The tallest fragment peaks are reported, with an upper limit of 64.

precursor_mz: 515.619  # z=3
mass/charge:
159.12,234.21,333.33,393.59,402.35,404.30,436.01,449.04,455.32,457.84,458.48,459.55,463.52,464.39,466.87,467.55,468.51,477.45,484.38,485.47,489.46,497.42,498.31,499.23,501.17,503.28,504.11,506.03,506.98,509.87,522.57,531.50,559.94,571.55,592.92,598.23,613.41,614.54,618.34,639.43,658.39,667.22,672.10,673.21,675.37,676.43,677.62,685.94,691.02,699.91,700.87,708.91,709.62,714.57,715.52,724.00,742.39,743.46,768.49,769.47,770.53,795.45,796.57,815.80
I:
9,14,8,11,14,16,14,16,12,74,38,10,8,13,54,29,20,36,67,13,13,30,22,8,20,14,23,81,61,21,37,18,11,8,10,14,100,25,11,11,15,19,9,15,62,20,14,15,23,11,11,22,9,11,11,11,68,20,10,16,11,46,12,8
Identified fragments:
333.33 → y2 +WK
404.30 → y3 +A
618.34 → y5 +TI
675.37 → y6 +G
402.35 → y7++ +K
466.87 → y8++ +E
531.50 → y9++ +E
667.22 → y11++ +RD
484.38 → b4
613.41 → b5 +E
742.39 → b6 +E
436.01 → b7++ +K
464.39 → b8++ +G
571.55 → b10++ +TI
699.91 → b12++ +AW
506.03 → b9-H2O++
509.87 → prec-H2O+++
159.12 → imm. W
485.47 → b4 isotope
614.54 → b5 isotope
676.43 → y6 isotope
743.46 → b6 isotope
Candidate: VIRDEEKGTIAWK
Reliability: very high, 99%
PTMs: none
Explained intensity: 45%
Cleavages seen: 9 of 12
Neutral mass: 1543.835 Da

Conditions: Species in the dataset: Bathymodiolus thermophilus and Bathymodiolus azoricus. Conditions of this sample: material: gill tissue. The digestion used trypsin. Expect fragment mass errors of up to 0.5 m/z.